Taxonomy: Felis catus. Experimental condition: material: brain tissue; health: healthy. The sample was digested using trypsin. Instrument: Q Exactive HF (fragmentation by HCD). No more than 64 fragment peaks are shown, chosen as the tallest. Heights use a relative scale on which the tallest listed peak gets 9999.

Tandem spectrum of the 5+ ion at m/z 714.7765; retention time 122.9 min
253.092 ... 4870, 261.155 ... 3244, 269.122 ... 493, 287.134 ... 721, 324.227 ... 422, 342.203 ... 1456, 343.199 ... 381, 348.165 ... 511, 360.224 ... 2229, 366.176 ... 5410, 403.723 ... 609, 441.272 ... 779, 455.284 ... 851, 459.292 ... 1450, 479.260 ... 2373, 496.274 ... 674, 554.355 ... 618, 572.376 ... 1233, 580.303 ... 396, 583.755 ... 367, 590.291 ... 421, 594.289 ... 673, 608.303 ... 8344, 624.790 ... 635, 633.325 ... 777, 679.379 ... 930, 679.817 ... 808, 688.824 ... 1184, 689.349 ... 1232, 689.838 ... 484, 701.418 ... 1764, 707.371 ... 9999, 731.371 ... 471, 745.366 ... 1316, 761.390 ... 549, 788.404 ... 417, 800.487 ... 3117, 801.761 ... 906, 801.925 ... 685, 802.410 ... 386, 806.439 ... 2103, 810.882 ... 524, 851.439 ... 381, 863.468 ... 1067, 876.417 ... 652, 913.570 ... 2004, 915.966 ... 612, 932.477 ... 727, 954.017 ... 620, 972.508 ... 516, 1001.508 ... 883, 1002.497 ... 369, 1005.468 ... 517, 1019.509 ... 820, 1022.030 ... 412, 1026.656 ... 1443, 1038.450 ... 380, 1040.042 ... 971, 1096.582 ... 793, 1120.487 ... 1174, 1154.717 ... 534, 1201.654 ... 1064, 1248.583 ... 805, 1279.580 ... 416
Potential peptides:
#1 DHIIEVVGSSMPLIGDHQDEDKQLIVELVVNK: almost certain, 99%
PTMs: none | Error: +0.4 ppm | Share of listed intensity explained: 75% | Cleavages seen: 20 of 31 | From protein: Synapsin-1 (SYN1, A0ABI7VZJ9)
Explained peaks: b2 = 253.09 | y2 = 261.16 | internal PLI = 324.23 | internal IEV = 342.20 | y3-NH3 = 343.20 | b3-H2O = 348.17 | y3 = 360.22 | b3 = 366.18 | b7(2+) = 403.72 | internal IEVV = 441.27 | internal IIEV = 455.28 | y4 = 459.29 | b4 = 479.26 | internal PLIGD = 496.27 | y5 = 572.38 | b5-H2O = 590.29 | b5 = 608.30 | a6 = 679.38 | y6 = 701.42 | b6 = 707.37 | y7 = 800.49 | b7 = 806.44 | b8 = 863.47 | y8 = 913.57 | b9-H2O = 932.48 | y16(2+) = 954.02 | b10-H2O = 1019.51 | y9 = 1026.66 | y18(2+) = 1040.04 | y19(2+) = 1096.58 | y10 = 1154.72 | y21(2+) = 1201.65